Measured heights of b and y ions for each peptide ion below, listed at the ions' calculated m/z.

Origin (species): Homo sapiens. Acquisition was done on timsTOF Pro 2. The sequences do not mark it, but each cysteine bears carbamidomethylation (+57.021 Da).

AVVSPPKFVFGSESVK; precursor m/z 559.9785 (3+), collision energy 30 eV
<peaks>
246.181 (51) "y2+",
333.213 (13) "y3+",
462.256 (13) "y4+",
463.279 (29) "b9++",
500.261 (14) "y9++",
549.288 (90) "y5+",
606.309 (59) "y6+",
612.835 (47) "y11++",
661.361 (38) "y12++",
704.877 (100) "y13++",
753.378 (50) "y7+",
852.446 (14) "y8+",
999.515 (65) "y9+",
1224.662 (31) "y11+"
</peaks>

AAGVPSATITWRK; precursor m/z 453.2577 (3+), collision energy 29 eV
<peaks>
352.216 (69) "y5++",
489.293 (31) "y3+",
530.301 (41) "y9++",
590.341 (100) "y4+",
703.425 (17) "y5+",
804.473 (63) "y6+",
875.510 (15) "y7+",
962.542 (63) "y8+",
1059.595 (79) "y9+"
</peaks>

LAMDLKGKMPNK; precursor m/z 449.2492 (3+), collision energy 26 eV
<peaks>
358.208 (53) "y3+",
401.734 (94) "y7++",
431.196 (13) "b4+",
458.276 (90) "y8++",
489.249 (62) "y4+",
515.789 (97) "y9++",
544.280 (79) "b5+",
581.310 (100) "y10++",
600.317 (31) "b11++",
616.828 (95) "y11++",
617.344 (31) "y5+",
672.375 (32) "b6+",
674.365 (65) "y6+",
729.396 (50) "b7+",
802.460 (13) "y7+",
915.544 (56) "y8+",
1030.571 (33) "y9+",
1161.612 (17) "y10+"
</peaks>

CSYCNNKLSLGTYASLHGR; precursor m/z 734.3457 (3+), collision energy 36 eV
<peaks>
320.680 (66) "y6++",
369.199 (58) "y3+",
402.212 (34) "y7++",
411.133 (25) "b3+",
481.246 (31) "y9++",
482.283 (32) "y4+",
564.234 (30) "b9++",
569.315 (100) "y5+",
581.304 (57) "y11++",
640.353 (71) "y6+",
758.915 (53) "y14++",
799.250 (25) "b6+",
803.416 (57) "y7+",
815.937 (51) "y15++",
895.952 (37) "y16++",
904.464 (12) "y8+",
961.485 (22) "y9+",
977.484 (79) "y17++",
1074.569 (23) "y10+",
1127.461 (29) "b9+",
1161.601 (34) "y11+",
1274.685 (16) "y12+",
1398.614 (24) "b12+",
1632.714 (12) "b14+"
</peaks>

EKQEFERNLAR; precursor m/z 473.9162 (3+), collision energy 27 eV
<peaks>
315.196 (47) "y5++",
359.240 (9) "y3+",
379.717 (25) "y6++",
453.251 (61) "y7++",
473.283 (30) "y4+",
517.773 (100) "y8++",
581.802 (35) "y9++",
587.796 (27) "b9++",
629.384 (20) "y5+",
645.849 (23) "y10++"
</peaks>

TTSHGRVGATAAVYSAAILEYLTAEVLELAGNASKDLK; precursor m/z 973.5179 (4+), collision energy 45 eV
<peaks>
370.196 (6) "b7++",
427.194 (8) "b4+",
484.215 (22) "b5+",
484.749 (33) "b10++",
503.319 (23) "y4+",
508.790 (7) "y10++",
520.268 (83) "b11++",
555.786 (100) "b12++",
573.312 (15) "y11++",
590.351 (20) "y5+",
605.320 (97) "b13++",
629.854 (28) "y12++",
686.852 (51) "b14++",
730.368 (14) "b15++",
739.385 (14) "b7+",
765.887 (30) "b16++",
775.431 (14) "y7+",
779.428 (19) "y15++",
796.406 (22) "b8+",
801.405 (46) "b17++",
829.952 (36) "y16++",
832.452 (21) "y8+",
857.947 (42) "b18++",
867.443 (29) "b9+",
886.494 (16) "y17++",
903.489 (35) "y9+",
914.489 (19) "b19++",
968.025 (26) "y18++",
968.491 (20) "b10+",
1016.573 (28) "y10+",
1032.547 (39) "y19++",
1039.528 (6) "b11+",
1060.542 (36) "b21++",
1089.089 (32) "y20++",
1110.565 (34) "b12+",
1145.616 (37) "y11+",
1145.631 (14) "y21++",
1167.608 (7) "b23++",
1181.149 (12) "y22++",
1209.633 (18) "b13+",
1216.668 (31) "y23++",
1258.700 (17) "y12+",
1260.184 (19) "y24++",
1267.648 (27) "b25++",
1317.182 (58) "b26++",
1341.715 (19) "y25++",
1357.769 (7) "y13+",
1373.724 (14) "b27++",
1459.729 (16) "b15+",
1486.811 (19) "y14+",
1530.766 (7) "b16+",
1557.848 (7) "y15+",
1558.817 (20) "b31++",
1601.803 (28) "b17+"
</peaks>